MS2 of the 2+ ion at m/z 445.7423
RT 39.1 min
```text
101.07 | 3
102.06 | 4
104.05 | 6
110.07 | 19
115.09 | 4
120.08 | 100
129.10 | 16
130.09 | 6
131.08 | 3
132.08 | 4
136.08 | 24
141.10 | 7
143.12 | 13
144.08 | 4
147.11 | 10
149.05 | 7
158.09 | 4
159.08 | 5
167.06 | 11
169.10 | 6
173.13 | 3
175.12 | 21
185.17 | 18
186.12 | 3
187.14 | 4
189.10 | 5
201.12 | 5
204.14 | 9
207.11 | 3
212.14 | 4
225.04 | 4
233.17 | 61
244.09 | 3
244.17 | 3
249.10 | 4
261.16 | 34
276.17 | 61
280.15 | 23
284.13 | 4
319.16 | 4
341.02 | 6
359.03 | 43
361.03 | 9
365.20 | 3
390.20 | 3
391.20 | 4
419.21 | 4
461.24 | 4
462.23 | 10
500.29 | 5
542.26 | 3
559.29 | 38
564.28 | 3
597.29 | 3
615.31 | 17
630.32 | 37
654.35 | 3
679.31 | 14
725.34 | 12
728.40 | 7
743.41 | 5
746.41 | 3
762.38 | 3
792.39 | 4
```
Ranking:
- FLAPADTR | secure, 99%
Mass error: +4.8 ppm | Share of listed intensity explained: 57% | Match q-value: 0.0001 | Source protein: Exportin (CRM1, A0A1D8PRR9) | Taxon: Candida albicans
Peak labels:
  175.12 y1+
  276.17 y2+
  391.20 y3+
  462.23 y4+
  559.29 y5+
  280.15 y5++
  630.32 y6+
  743.41 y7+
  261.16 b2+
  500.29 b5+
  615.31 b6+
  158.09 y1-NH3+
  542.26 y5-NH3+
  233.17 a2+
  141.10 internal AP-CO
  169.10 internal AP
  284.13 internal PAD
  120.08 Imm-F
Likely interfering peptide: QHVAYLSAAADGK (3+, m/z 444.23): y1+ 147.11, y2+ 204.14, y3+ 319.16, b3+ 365.20, y4+ 390.20, y5+ 461.24

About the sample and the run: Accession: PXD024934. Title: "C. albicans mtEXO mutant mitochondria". This one is from Candida albicans. Experimental condition: material: isolated mitochondria; extract: FASP trypsin digest. Proteolytic enzyme: trypsin. Peptides were fragmented with HCD and the spectra were recorded on LTQ Orbitrap Elite.